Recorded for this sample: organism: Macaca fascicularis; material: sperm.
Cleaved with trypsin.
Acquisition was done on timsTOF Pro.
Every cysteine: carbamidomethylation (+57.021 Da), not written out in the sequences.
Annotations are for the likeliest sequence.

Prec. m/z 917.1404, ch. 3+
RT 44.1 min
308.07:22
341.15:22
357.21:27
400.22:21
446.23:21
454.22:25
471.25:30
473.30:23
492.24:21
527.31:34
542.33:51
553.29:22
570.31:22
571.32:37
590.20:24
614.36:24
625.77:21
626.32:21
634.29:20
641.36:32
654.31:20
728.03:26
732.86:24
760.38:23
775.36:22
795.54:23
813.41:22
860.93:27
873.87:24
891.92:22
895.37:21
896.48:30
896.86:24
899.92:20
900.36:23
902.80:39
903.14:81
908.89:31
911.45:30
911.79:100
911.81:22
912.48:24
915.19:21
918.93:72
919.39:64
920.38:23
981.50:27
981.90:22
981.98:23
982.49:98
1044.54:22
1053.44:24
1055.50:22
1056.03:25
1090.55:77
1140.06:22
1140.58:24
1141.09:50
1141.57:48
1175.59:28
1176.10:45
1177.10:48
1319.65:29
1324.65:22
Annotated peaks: 1044.54 [y9]; 981.50 [y17^2+]; 1090.55 [y19^2+ +AF]; 1140.06 [y20^2+ +V]; 1175.59 [y21^2+ +A]; 400.22 [b3 +IDK(carb)]; 471.25 [b4 +A]; 641.36 [b6 +VA]; 1140.58 [y10-NH3]; 570.31 [y10-H2O^2+]; 454.22 [b4-NH3]; 553.29 [b5-NH3]; 911.45 [precursor-NH3^3+]; 1176.10 [y21^2+ 13C]
Possible peptides:
  IDK(carb)AVAFQNPQTHVIENLHAAAYR (long shot, 25%)